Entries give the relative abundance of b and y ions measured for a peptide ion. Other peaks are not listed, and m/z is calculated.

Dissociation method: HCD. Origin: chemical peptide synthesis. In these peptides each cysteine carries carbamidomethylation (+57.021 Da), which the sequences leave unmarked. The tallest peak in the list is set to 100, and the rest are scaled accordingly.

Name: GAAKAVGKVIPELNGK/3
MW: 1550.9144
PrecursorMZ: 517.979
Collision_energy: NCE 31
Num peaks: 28
129.066 6 b2
147.113 4 y1
200.103 3 b3
204.134 3 y2
318.177 6 y3
328.198 2 b4
329.182 32 y6++
342.214 5 b8++
385.724 5 y7++
391.748 25 b9++
399.235 5 b5
431.261 9 y4
448.290 24 b10++
498.303 13 b6
499.306 4 y9++
527.816 2 y10++
555.325 7 b7
560.304 5 y5
577.351 2 y11++
612.869 7 y12++
657.357 100 y6
676.917 3 y13++
683.420 13 b8
712.435 4 y14++
770.441 11 y7
782.488 12 b9
869.509 4 y8
895.572 4 b10

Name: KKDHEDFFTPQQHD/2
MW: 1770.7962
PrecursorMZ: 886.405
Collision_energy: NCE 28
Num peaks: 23
257.197 22 b2
271.104 80 y2
372.224 43 b3
399.162 22 y3
509.283 15 b4
624.274 100 y5
638.326 12 b5
700.797 22 y11++
725.321 34 y6
751.357 12 b12++
753.353 39 b6
758.310 24 y12++
819.887 77 b13++
822.358 45 y13++
872.390 16 y7
900.421 14 b7
1019.458 32 y8
1047.489 27 b8
1134.485 20 y9
1148.537 47 b9
1263.528 12 y10
1373.648 8 b11
1400.587 23 y11

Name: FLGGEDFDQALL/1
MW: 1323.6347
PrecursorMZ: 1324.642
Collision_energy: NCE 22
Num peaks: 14
444.282 1 y4
504.245 2 b5
619.272 6 b6
706.377 4 y6
766.341 11 b7
821.404 3 y7
881.368 23 b8
950.447 5 y8
1007.468 4 y9
1009.426 29 b9
1064.490 22 y10
1080.463 81 b10
1177.573 2 y11
1193.547 100 b11